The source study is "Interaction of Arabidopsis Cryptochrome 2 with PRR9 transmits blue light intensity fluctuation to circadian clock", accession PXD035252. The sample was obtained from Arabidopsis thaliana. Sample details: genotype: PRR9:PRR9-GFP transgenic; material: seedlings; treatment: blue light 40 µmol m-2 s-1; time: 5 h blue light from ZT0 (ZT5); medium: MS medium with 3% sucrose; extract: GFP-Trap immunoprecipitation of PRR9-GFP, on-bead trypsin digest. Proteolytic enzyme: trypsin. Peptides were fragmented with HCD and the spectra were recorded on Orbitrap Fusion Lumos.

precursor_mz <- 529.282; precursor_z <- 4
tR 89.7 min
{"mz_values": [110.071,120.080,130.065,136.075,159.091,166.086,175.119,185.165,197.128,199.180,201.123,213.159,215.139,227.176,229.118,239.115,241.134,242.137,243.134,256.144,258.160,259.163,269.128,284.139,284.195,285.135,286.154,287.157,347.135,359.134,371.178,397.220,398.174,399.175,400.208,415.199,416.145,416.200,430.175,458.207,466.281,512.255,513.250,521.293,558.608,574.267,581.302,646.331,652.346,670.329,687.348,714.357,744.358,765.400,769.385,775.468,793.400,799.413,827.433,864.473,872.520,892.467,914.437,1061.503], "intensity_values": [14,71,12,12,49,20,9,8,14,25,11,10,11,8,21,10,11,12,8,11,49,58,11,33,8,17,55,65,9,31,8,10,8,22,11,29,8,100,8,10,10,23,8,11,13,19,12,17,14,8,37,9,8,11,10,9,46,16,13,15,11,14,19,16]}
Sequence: LLLTHAYQLFDFADKYR [99%]
Mods: none
Elemental formula: C101H148N24O26
Theoretical neutral mass: 2113.0997 Da
Backbone bonds with an ion: 9 of 16
Neutral mass: 2113.099 Da
Order not shown by the fragments: L3-T4, H5-L9, K15-Y16
Peaks accounted for: imm H (110.071); imm F (120.080); imm Y (136.075); y1+ (175.119); a2+ (199.180); b2+ (227.176); y6++ (400.208); y3+ (466.281); y13+++ (558.608); y4+ (581.302); y5+ (652.346); y6+ (799.413); y7+ (914.437); y8+ (1061.503)